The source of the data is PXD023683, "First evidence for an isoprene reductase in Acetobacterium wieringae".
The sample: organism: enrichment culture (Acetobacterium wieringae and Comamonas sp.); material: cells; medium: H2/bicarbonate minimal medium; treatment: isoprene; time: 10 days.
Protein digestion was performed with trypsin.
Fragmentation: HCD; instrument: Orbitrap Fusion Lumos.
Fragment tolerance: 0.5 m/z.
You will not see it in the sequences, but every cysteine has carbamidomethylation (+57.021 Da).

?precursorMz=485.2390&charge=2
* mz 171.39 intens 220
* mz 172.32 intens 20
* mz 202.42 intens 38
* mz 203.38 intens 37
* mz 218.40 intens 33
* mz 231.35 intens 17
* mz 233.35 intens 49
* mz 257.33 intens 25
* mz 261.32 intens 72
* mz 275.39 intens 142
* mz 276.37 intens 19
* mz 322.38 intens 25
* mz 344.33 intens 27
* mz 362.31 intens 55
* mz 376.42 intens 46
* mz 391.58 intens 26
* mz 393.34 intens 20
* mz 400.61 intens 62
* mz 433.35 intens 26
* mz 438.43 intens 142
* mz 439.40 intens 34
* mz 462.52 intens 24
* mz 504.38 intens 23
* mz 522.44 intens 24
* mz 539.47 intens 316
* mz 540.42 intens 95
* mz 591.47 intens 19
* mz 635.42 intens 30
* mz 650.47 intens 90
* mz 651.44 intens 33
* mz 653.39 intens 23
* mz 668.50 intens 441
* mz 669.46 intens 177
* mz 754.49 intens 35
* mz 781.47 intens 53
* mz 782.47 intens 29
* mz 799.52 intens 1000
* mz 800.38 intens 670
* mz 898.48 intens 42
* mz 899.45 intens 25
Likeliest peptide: AVMETYGAK
Assignment confidence: near certain
Alternatives: n/a
Modifications: none | Calculated mass: 968.4637 Da | Intensity explained: 81% | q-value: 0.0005 | Order not fixed by the main ion series: A1-V2, A8-K9
Peak assignments: y2+ +AK 218.40, y3+ +G 275.39, y4+ +Y 438.43, y5+ +T 539.47, y6+ +E 668.50, y7+ +M 799.52, b2+ +AV 171.39, y3-H2O+ 257.33, y5-NH3+ 522.44, y6-H2O+ 650.47, y7-H2O+ 781.47, a5+ 504.38, y4+ isotope 439.40, y5+ isotope 540.42, y6+ isotope 669.46, y7+ isotope 800.38